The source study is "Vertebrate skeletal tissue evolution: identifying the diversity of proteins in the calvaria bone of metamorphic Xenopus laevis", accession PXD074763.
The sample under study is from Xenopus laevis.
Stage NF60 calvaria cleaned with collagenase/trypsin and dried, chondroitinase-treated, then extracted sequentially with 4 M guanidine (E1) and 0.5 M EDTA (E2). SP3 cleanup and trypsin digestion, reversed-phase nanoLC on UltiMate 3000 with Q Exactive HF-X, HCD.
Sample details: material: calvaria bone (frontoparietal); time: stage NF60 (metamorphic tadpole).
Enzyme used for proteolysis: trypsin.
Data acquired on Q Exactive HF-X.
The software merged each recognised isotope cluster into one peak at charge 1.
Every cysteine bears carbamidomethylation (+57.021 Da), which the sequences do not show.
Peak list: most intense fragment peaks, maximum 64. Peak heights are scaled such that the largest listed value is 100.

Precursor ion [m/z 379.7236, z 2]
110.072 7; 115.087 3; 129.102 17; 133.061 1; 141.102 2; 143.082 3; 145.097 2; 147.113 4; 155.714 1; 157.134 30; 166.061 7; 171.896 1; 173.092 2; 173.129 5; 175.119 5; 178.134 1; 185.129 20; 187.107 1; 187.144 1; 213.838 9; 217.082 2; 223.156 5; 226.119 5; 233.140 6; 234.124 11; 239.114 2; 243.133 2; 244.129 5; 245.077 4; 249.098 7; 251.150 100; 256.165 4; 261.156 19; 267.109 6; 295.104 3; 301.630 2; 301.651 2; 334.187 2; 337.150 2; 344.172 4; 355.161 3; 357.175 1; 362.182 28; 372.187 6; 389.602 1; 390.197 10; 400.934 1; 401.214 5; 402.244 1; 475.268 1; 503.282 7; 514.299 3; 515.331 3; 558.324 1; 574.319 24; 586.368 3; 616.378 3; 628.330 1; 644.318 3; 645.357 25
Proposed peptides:
1. LAALENK, probability 0.99
PTMs: none
Formula: C33H59N9O11
Calculated mass: 757.4334 Da
Mass error: -1.0 ppm
Matched intensity: 39%
Observed mass: 757.433 Da
Residues whose order the peaks leave open: none
Identified fragments:
ion	m/z
a2	157.13
y6	645.36
y5	574.32
b2	185.13
y2	261.16
y1-H2O	129.10
y3	390.20
y4	503.28
y3-H2O	372.19
y2-NH3	244.13
y1	147.11
b3	256.17
y6-NH3	628.33
internal LEN	357.18